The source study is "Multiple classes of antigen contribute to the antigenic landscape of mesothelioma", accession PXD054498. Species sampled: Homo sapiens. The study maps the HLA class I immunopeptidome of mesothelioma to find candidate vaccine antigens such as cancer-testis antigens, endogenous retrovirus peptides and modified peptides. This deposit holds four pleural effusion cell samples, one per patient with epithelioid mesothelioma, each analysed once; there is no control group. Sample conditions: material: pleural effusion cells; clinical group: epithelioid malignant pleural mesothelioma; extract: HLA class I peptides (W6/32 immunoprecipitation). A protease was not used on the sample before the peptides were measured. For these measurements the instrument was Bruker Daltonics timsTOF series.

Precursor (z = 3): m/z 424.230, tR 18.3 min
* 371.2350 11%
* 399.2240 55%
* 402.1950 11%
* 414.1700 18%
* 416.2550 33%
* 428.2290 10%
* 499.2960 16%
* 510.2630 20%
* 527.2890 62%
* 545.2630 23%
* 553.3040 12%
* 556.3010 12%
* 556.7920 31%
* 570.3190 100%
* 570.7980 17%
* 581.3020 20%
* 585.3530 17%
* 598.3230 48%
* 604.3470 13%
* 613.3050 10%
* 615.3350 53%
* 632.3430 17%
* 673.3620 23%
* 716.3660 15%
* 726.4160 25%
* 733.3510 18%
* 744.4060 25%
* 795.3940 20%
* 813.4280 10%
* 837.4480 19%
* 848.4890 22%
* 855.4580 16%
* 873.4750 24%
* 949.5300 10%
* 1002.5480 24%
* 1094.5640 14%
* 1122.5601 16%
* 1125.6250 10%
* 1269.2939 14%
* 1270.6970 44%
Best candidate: RELQAKFEHL
Probability correct: 99%
PTMs: none | Formula: C57H91N17O16 | Source protein: Septin-10 (SEPTIN10, Q9P0V9) | Taxon: Homo sapiens
Explained peaks:
* 371.2350 11% a3
* 399.2240 55% b3
* 402.1950 11% ?
* 414.1700 18% int(FEH)
* 416.2550 33% ?
* 428.2290 10% b7-H2O++
* 499.2960 16% a4
* 510.2630 20% b4-NH3
* 527.2890 62% b4
* 545.2630 23% y4
* 553.3040 12% ?
* 556.3010 12% ?
* 556.7920 31% ?
* 570.3190 100% b9++
* 570.7980 17% ?
* 581.3020 20% b5-NH3
* 585.3530 17% ?
* 598.3230 48% b5
* 604.3470 13% ?
* 613.3050 10% ?
* 615.3350 53% ?
* 632.3430 17% ?
* 673.3620 23% y5
* 716.3660 15% ?
* 726.4160 25% b6
* 733.3510 18% ?
* 744.4060 25% y6
* 795.3940 20% ?
* 813.4280 10% ?
* 837.4480 19% ?
* 848.4890 22% ?
* 855.4580 16% b7-H2O
* 873.4750 24% b7
* 949.5300 10% ?
* 1002.5480 24% b8
* 1094.5640 14% ?
* 1122.5601 16% b9-NH3
* 1125.6250 10% ?
* 1269.2939 14% ?
* 1270.6970 44% ?